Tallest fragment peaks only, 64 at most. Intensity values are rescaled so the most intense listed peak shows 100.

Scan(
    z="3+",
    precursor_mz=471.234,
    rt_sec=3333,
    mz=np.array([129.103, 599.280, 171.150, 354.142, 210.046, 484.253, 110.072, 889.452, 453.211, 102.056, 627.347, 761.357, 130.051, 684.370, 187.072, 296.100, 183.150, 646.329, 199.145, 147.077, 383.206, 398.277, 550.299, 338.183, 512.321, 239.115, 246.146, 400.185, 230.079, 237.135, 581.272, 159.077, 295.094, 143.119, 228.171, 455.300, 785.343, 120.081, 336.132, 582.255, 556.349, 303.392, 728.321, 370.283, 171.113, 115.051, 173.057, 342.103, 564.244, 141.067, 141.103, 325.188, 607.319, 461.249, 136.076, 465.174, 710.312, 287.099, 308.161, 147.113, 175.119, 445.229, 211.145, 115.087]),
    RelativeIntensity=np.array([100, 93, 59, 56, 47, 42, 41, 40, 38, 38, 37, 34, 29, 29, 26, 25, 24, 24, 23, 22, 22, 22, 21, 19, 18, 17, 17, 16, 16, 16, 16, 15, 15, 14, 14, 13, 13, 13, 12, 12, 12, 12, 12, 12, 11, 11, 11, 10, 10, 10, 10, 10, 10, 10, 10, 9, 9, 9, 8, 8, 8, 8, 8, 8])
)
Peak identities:
- immonium E, 102.056
- immonium H, 110.072
- y1-NH3, 130.051
- y1, 147.077
- b2-NH3, 211.145
- b2, 228.171
- internal GGD, 230.079
- y2, 246.146
- internal GGDG, 287.099
- internal DTH-H2O, 336.132
- internal THV, 338.183
- internal DTH, 354.142
- a4, 370.283
- y3, 383.206
- b4, 398.277
- internal DTHV, 453.211
- b5, 455.300
- y4, 484.253
- b6, 512.321
- y5-H2O, 581.272
- y5-NH3, 582.255
- y5, 599.280
- b7, 627.347
- b8, 684.370
- y6-H2O, 710.312
- y6, 728.321
- y7, 785.343
Ranking:
#1 KVGLGGDGEDTHVQ - 0.99
Formula: C58H94N18O23 | Backbone bonds with an ion: 11 of 13 | Peptide ends: one end was not made by the enzyme

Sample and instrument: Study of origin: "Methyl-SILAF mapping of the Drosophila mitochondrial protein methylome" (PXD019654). The sample was taken from Drosophila melanogaster. Protease used: trypsin. The spectra were recorded with HCD fragmentation.